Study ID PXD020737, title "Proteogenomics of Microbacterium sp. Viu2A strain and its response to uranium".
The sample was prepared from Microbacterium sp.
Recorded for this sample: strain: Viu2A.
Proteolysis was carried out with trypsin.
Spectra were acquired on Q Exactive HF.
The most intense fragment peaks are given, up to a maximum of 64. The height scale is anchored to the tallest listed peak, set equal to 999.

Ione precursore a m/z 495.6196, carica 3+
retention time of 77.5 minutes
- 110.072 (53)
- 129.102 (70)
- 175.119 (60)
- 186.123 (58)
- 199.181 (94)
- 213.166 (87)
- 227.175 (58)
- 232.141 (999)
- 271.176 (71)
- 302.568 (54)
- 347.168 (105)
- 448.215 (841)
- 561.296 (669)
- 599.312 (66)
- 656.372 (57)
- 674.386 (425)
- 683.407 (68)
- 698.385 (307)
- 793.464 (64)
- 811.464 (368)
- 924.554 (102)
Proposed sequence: GAGLGKDVLLLTDGR - confident, 99%
Mods: none
Elemental formula: C64H113N19O21
Theoretical neutral mass: 1483.8358 Da
Error: +0.8 ppm
Intensity explained: 91%
Backbone bonds with an ion: 8 of 14
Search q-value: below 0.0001
Observed mass: 1483.837 Da
Fragment annotation: y1 175.12, y2 232.14, y3 347.17, y4 448.22, y5 561.30, y6 674.39, b7 599.31, b8 698.39, b9 811.46, b10 924.55, y6-H2O 656.37, b9-H2O 793.46, GK internal 186.12, LL-CO internal 199.18, LL internal 227.18